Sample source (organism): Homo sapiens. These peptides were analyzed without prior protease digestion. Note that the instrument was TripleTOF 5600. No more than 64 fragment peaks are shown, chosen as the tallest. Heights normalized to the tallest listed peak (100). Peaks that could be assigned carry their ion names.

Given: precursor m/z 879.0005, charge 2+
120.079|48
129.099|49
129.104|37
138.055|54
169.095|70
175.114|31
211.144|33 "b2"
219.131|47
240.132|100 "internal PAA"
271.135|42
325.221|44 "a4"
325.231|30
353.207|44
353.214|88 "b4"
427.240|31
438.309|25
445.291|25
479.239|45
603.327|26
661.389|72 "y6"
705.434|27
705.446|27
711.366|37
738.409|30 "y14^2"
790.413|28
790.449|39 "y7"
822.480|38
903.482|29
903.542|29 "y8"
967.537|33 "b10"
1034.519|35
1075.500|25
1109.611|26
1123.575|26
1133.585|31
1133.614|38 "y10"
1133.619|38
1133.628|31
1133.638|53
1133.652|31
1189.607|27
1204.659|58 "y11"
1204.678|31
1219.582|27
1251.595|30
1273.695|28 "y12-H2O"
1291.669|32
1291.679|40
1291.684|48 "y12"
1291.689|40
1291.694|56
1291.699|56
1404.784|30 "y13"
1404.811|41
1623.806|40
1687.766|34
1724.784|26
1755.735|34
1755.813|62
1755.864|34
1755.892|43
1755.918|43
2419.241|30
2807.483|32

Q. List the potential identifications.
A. LPAALSATEIEKSISAR
Confidence: very strong